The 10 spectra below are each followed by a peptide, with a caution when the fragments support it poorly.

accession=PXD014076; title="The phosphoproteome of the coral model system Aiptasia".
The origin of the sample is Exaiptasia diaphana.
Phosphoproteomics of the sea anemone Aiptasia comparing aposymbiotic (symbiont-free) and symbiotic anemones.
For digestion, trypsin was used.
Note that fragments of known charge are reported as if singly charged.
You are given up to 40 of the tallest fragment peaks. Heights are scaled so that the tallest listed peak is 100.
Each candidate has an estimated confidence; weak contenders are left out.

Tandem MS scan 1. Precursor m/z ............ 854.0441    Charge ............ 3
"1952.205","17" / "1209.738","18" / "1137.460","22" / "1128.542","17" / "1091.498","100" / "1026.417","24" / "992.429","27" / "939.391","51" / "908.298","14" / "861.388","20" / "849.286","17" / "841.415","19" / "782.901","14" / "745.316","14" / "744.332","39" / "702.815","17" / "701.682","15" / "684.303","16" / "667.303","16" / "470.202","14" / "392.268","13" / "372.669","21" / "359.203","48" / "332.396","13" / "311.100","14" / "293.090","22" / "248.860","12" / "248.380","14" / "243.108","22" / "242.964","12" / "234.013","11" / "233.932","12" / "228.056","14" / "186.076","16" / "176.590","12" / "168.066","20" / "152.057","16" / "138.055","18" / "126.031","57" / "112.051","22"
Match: TVFHFNDMVNQAQSPTNTS[+79.9663]PSR as its M+2 isotope 0.70; alternatively TVFHFNDMVNQAQSPTNT[+79.9663]SPSR as its M+2 isotope 0.10; alternatively TVFHFNDMVNQAQSPT[+79.9663]NTSPSR as its M+2 isotope 0.05
Observed mass: 2559.110 Da (M+2 peak)
Peaks accounted for, assuming the first: 243.108 [internal-NQ]; 359.203 [y3]; 470.202 [y8 2+]; 667.303 [b11 2+]; 702.815 [b12 2+]; 841.415 [y8-H3PO4]; 861.388 [b7]; 939.391 [y8]; 992.429 [b8]; 1026.417 [y9]; 1091.498 [b9]; 1137.460 [y10-NH3]

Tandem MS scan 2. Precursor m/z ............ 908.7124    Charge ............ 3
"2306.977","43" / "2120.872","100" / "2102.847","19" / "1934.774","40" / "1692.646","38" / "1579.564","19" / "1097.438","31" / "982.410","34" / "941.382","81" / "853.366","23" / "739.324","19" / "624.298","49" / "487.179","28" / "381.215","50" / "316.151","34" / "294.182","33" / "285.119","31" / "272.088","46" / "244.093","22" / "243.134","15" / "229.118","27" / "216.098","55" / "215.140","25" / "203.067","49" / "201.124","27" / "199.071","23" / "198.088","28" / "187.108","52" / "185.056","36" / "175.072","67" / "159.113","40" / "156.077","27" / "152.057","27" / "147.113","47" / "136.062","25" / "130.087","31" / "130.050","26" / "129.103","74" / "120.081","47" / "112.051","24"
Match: DSSQSVSVEIIDDTEDENDNESFK and a sodium ion in place of a proton (+21.982 Da), position not fixed by the fragments 0.90
Taxon: Exaiptasia diaphana
Observed mass: 2723.115 Da
Peaks accounted for: 120.081 [Imm-F]; 129.103 [y1-H2O]; 130.087 [y1-NH3]; 147.113 [y1]; 159.113 [internal-SV-CO]; 175.072 [a2]; 185.056 [b2-H2O]; 187.108 [internal-SV]; 198.088 [internal-SQ-H2O]; 201.124 [internal-VE-CO]; 203.067 [b2]; 215.140 [internal-EI-CO]; 216.098 [internal-SQ]; 229.118 [internal-VE]; 243.134 [internal-EI]; 244.093 [internal-EN]; 272.088 [b3-H2O]; 294.182 [y2]; 316.151 [internal-SVE]; 381.215 [y3]; 487.179 [b5-H2O]; 624.298 [y5]; 739.324 [y6]; 853.366 [y7]; 982.410 [y8]; 1097.438 [y9]; 1579.564 [y13]; 1692.646 [y14]; 1934.774 [y16]; 2102.847 [y18-H2O]; 2120.872 [y18]; 2306.977 [y20]

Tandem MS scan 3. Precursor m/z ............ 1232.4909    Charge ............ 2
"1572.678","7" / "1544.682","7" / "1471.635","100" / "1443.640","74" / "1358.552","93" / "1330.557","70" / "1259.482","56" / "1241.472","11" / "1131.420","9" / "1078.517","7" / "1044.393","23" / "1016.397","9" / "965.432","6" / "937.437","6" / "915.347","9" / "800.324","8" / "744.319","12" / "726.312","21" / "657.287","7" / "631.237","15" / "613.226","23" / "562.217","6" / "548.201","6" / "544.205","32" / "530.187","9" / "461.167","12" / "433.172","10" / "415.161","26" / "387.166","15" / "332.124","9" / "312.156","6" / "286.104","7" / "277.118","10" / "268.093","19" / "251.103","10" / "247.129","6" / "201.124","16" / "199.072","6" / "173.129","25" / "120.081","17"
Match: DYDSYRDESQVITS[+79.9663]DFESLD 0.55; alternatively DYDSYRDESQVITSDFES[+79.9663]LD 0.35
Taxon: Exaiptasia diaphana
Observed mass: 2462.967 Da
Peaks accounted for, assuming the first: 120.081 [Imm-F]; 173.129 [internal-SL-CO]; 201.124 [internal-SL]; 247.129 [y2]; 251.103 [a2]; 277.118 [internal-FE]; 800.324 [b6]; 915.347 [b7]; 1016.397 [a8]; 1044.393 [b8]; 1131.420 [b9]; 1241.472 [b10-H2O]; 1259.482 [b10]; 1330.557 [a11]; 1358.552 [b11]; 1443.640 [a12]; 1471.635 [b12]; 1544.682 [a13]; 1572.678 [b13]

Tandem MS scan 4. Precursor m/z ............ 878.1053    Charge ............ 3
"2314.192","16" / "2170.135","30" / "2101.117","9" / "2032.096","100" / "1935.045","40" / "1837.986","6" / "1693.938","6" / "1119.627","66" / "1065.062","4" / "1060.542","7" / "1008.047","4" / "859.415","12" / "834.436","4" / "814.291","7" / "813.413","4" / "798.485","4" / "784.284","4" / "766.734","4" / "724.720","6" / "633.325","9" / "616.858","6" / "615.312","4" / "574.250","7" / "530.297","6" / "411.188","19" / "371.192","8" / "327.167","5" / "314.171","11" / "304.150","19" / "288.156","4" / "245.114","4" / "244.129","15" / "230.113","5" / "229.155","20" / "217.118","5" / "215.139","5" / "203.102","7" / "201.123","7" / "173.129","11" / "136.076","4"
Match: SLSGSS[+79.9663]PPGSYGQIIPSHNTPVIVR as its M+2 isotope 0.70; alternatively SLSGS[+79.9663]SPPGSYGQIIPSHNTPVIVR as its M+2 isotope 0.10
Taxon: Exaiptasia diaphana
Observed mass: 2631.294 Da (M+2 peak)
Peaks accounted for, assuming the first: 136.076 [Imm-Y]; 173.129 [a2]; 201.123 [b2]; 288.156 [b3]; 327.167 [b4-H2O]; 616.858 [y11 2+]; 798.485 [y7]; 1008.047 [y19-NH3 2+]; 1119.627 [y10]; 1693.938 [y15]; 1837.986 [y17]; 1935.045 [y18]; 2032.096 [y19]; 2101.117 [y20-H3PO4]

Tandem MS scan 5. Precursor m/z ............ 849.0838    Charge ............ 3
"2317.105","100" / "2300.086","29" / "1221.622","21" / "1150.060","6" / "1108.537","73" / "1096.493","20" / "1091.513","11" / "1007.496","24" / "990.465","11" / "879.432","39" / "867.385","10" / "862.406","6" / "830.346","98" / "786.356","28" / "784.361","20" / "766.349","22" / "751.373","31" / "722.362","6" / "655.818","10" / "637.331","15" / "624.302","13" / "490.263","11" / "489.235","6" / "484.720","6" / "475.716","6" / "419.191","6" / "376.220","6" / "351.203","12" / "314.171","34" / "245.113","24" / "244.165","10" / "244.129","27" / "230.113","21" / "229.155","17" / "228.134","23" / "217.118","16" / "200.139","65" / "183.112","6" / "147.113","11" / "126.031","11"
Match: NLPGTGPDVDQTQLTQQNFNTQK as its M+1 isotope 0.90
Explained intensity: 55%
Backbone bonds with an ion: 10 of 22
Taxon: Exaiptasia diaphana
Observed mass: 2544.230 Da (M+1 peak)
Order taken from the database: N1-L2, P3-P7, D8-Q13, N18-F19, T21-Q22
Peaks accounted for: 147.113 [y1]; 200.139 [a2]; 228.134 [b2]; 230.113 [internal-QT]; 376.220 [y3]; 490.263 [y4]; 637.331 [b7]; 751.373 [y6]; 862.406 [y7-NH3]; 879.432 [y7]; 990.465 [y8-NH3]; 1007.496 [y8]; 1091.513 [y9-NH3]; 1108.537 [y9]; 1150.060 [y21-H2O 2+]; 1221.622 [y10]; 2300.086 [y21-NH3]; 2317.105 [y21]

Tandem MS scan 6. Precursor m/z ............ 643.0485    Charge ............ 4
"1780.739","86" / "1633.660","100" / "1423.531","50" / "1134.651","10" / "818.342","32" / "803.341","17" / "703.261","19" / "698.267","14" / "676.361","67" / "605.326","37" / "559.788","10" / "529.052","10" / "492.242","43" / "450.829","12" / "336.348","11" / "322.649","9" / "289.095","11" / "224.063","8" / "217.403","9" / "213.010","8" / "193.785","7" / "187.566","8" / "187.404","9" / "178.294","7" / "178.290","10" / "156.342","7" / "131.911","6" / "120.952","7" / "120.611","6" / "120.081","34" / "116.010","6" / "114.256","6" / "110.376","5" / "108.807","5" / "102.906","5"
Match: NGANPLAEDDTGETPLFIAISSGNK and a calcium ion in place of two protons (+37.947 Da), position not fixed by the fragments 0.40
Observed mass: 2568.165 Da
Peaks accounted for: 120.081 [Imm-F]; 492.242 [y5]; 605.326 [y6]; 676.361 [y7]; 1423.531 [b14]; 1633.660 [b16]; 1780.739 [b17]

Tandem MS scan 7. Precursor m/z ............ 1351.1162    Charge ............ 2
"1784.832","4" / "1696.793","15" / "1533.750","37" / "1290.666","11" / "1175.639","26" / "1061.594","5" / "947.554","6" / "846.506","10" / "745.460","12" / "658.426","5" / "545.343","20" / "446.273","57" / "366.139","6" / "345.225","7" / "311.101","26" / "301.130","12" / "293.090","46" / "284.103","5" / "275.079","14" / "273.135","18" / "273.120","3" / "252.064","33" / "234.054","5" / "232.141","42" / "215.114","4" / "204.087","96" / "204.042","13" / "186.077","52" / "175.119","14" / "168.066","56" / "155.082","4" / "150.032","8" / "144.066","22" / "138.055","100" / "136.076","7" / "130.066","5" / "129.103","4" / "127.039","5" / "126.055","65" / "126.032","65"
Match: NWTGNNGTASYGGEDNNTTSLVTIGR as its M+2 isotope 0.45; alternatively NWTGNN[+0.9840]GTASYGGEDNNTTSLVTIGR as its M+1 isotope 0.45; alternatively NWTGN[+0.9840]NGTASYGGEDNNTTSLVTIGR as its M+1 isotope 0.10
Observed mass: 2700.218 Da (M+2 peak)
Peaks accounted for, assuming the first: 136.076 [Imm-Y]; 175.119 [y1]; 215.114 [y2-NH3]; 232.141 [y2]; 273.120 [internal-TGN]; 273.135 [a2]; 284.103 [b2-NH3]; 301.130 [b2]; 345.225 [y3]; 446.273 [y4]; 545.343 [y5]; 658.426 [y6]; 745.460 [y7]; 846.506 [y8]; 947.554 [y9]; 1061.594 [y10]; 1175.639 [y11]; 1290.666 [y12]; 1533.750 [y15]

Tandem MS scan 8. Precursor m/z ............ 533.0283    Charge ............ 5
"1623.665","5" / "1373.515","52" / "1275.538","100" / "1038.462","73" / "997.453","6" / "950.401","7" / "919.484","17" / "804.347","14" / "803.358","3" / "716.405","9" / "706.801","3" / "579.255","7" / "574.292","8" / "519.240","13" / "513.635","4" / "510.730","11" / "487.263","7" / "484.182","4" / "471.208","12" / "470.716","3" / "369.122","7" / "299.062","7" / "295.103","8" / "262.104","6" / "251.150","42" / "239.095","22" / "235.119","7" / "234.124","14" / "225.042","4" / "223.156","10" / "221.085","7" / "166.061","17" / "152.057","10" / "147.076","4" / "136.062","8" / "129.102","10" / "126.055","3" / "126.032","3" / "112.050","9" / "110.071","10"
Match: LHPS[+79.9663]RYSTGHEYDPHN[+0.9840]DSPTNR 0.85
Explained intensity: 34%
Backbone bonds with an ion: 6 of 21
Taxon: Exaiptasia diaphana
Observed mass: 2660.105 Da
Order taken from the database: L1-H2, P3-D13, N16-D17, P19-R22
Peaks accounted for: 110.071 [Imm-H]; 223.156 [a2]; 251.150 [b2]; 471.208 [y8 2+]; 487.263 [y4]; 510.730 [y9-H2O 2+]; 574.292 [y5]; 804.347 [y7]; 1038.462 [y9]; 1623.665 [b13]

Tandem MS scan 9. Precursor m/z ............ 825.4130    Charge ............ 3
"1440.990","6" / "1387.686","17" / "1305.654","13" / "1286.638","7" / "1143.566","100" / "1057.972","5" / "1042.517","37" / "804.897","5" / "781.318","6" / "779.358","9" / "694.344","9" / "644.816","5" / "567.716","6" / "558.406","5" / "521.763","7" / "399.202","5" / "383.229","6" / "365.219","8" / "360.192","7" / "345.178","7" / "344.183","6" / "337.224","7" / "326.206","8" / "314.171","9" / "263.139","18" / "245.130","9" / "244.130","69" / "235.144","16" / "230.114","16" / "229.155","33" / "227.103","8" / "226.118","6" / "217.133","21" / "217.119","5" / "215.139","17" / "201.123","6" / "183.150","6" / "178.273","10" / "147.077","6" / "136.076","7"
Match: unassigned
Observed mass: 2473.217 Da

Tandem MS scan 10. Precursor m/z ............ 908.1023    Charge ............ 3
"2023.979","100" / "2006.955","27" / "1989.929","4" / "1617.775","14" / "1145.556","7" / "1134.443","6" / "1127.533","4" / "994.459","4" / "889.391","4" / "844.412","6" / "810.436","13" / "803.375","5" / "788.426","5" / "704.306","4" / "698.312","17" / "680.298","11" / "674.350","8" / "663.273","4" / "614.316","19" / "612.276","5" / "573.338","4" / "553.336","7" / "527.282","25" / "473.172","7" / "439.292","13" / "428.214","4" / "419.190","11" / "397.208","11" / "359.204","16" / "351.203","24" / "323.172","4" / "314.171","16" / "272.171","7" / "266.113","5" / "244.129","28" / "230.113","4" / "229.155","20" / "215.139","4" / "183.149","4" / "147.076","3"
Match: GDGSQGPVPPLSNNQQDNQTNTISPR as its M+1 isotope 0.60
Observed mass: 2721.285 Da (M+1 peak)
Peaks accounted for: 215.139 [internal-TI]; 230.113 [internal-QT]; 272.171 [y2]; 351.203 [internal-GPVP]; 359.204 [y3]; 573.338 [y5]; 680.298 [b8-H2O]; 698.312 [b8]; 788.426 [y7]; 1145.556 [y10]; 2006.955 [y18-NH3]; 2023.979 [y18]